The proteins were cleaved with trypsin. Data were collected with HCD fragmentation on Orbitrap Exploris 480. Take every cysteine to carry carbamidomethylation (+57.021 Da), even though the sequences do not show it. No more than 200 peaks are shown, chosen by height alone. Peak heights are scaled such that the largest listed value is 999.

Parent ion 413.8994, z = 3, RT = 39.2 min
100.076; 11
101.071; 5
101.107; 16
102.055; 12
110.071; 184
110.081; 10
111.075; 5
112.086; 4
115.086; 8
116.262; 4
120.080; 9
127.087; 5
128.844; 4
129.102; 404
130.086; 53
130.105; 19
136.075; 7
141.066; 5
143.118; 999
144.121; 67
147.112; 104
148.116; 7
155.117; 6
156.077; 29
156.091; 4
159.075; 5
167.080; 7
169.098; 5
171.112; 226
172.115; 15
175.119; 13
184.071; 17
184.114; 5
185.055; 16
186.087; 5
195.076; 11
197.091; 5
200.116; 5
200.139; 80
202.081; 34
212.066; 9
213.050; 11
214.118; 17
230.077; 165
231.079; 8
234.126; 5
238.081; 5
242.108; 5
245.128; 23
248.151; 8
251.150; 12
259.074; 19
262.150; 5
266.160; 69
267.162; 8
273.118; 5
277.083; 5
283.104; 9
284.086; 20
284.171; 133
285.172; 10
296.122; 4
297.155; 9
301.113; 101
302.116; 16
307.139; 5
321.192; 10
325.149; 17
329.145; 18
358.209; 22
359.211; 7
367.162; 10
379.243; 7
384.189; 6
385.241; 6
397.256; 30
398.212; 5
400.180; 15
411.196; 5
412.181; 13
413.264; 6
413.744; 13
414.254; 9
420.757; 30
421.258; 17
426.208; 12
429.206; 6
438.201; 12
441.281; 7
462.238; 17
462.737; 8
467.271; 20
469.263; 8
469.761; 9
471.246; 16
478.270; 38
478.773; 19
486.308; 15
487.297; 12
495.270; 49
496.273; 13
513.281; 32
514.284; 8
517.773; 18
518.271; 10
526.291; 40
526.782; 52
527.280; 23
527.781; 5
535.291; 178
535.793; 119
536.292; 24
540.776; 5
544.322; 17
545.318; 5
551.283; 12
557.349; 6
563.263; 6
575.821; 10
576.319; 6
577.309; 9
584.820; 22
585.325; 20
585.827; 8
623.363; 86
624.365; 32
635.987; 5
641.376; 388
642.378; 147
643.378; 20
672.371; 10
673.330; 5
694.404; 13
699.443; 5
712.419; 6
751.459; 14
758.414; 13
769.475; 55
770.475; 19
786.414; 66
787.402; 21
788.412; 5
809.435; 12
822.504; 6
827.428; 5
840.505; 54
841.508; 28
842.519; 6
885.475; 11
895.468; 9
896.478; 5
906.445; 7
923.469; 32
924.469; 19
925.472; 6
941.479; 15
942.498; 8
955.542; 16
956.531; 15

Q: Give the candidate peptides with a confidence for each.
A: AVNDAKPFIHK [0.99]

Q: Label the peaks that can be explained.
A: 147.112 [y1]; 284.171 [y2]; 397.256 [y3]; 544.322 [y4]; 641.376 [y5]; 321.192 [y5++]; 769.475 [y6]; 385.241 [y6++]; 840.505 [y7]; 420.757 [y7++]; 955.542 [y8]; 478.270 [y8++]; 535.291 [y9++]; 584.820 [y10++]; 171.112 [b2]; 400.180 [b4]; 129.102 [y1-H2O]; 130.086 [y1-NH3]; 266.160 [y2-H2O]; 379.243 [y3-H2O]; 469.263 [y8-H2O++]; 526.291 [y9-H2O++]; 526.782 [y9-NH3++]; 575.821 [y10-H2O++]; 469.761 [b9-H2O++]; 143.118 [a2]; 200.139 [internal AK]; 202.081 [internal ND-CO]; 214.118 [internal VN]; 230.077 [internal ND]; 245.128 [internal PF]; 251.150 [internal IH]; 301.113 [internal NDA]; 329.145 [internal VND]; 358.209 [internal PFI]; 429.206 [internal NDAK]; 486.308 [internal KPFI]; 495.270 [internal PFIH]; 101.107 [immonium K]; 110.071 [immonium H]; 120.080 [immonium F]; 111.075 [immonium H iso1]; 130.105 [y1-H2O iso1]; 144.121 [a2 iso1]; 148.116 [y1 iso1]; 172.115 [b2 iso1]; 231.079 [internal ND iso1]; 267.162 [y2-H2O iso1]; 285.172 [y2 iso1]; 302.116 [internal NDA iso1]; 359.211 [internal PFI iso1]; 421.258 [y7++ iso1]; 478.773 [y8++ iso1]; 496.273 [internal PFIH iso1]; 527.280 [y9-NH3++ iso1]; 527.781 [y9-NH3++ iso2]; 535.793 [y9++ iso1]; 536.292 [y9++ iso2]; 576.319 [y10-H2O++ iso1]; 585.325 [y10++ iso1]; 585.827 [y10++ iso2]; 642.378 [y5 iso1]; 643.378 [y5 iso2]; 770.475 [y6 iso1]; 841.508 [y7 iso1]

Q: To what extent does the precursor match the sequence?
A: Since the calculated m/z is 413.8997, the error works out to -0.6 ppm.